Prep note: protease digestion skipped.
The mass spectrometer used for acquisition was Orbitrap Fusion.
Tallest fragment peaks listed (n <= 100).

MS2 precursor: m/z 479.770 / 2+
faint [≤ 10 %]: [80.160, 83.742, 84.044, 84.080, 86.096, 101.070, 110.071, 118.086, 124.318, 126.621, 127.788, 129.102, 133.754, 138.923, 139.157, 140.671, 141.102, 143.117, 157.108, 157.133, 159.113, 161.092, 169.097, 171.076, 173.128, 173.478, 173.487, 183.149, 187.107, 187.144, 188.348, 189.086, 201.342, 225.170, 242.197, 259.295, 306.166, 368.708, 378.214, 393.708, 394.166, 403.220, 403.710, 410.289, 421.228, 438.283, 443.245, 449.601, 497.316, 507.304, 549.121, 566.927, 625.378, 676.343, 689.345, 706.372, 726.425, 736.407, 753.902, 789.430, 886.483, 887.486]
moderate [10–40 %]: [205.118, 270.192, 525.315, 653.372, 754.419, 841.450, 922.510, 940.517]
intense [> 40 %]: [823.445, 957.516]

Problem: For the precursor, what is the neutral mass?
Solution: 957.525 Da = 2 × (m/z − 1.00728).

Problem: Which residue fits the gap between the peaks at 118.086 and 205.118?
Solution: They sit 87.032 apart, and that matches serine (S) (residue mass 87.032).

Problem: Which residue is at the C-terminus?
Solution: Valine, i.e. V.

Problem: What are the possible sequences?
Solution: RIPASQTSV
Match probability: 99%

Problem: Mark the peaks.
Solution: 118.09 y1; 205.12 y2; 306.17 y3; 689.35 y7; 270.19 b2; 438.28 b4; 525.32 b5; 653.37 b6; 754.42 b7; 841.45 b8; 421.23 b8(2+); 187.11 y2-H2O; 507.30 b5-H2O; 736.41 b7-H2O; 368.71 b7-H2O(2+); 823.45 b8-H2O; 242.20 a2; 410.29 a4; 497.32 a5; 625.38 a6; 726.43 a7; 141.10 internal-PA-CO; 161.09 internal-TS-CO; 169.10 internal-PA; 171.08 internal-TS-H2O; 189.09 internal-TS; 84.04 imm(Q-NH3); 86.10 imm(L/I); 101.07 imm(Q)

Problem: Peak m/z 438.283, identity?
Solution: The peak at m/z 438.283 is b4: the first 4 residues (RIPA), charge 1+.

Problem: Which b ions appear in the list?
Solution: b2, b4, b5, b6, b7 and b8.